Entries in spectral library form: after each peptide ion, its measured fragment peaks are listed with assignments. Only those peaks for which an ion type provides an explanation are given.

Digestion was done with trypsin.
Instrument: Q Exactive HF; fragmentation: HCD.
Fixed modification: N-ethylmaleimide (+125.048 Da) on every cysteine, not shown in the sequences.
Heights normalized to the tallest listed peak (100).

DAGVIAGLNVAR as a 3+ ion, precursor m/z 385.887
86.0970 100 immonium L/I
87.0557 11 immonium N
129.1026 20 GV-CO internal
157.0968 3 GV internal
157.1335 5 IA-CO internal
159.0766 33 a2
175.1192 20 y1
185.1275 3 IA internal
187.0712 11 b2
228.1340 7 LN internal
229.1282 6 y2-NH3
242.1487 3 IAG internal
244.0929 26 b3
246.1560 22 y2
270.1801 3 GVI internal
315.1657 8 a4
343.1619 16 b4
345.2230 16 y3
442.2375 10 y4-NH3
459.2668 41 y4
572.3499 3 y5
612.3525 6 y6-NH3
629.3746 23 y6
700.4120 13 y7
Estimated confidence: 99%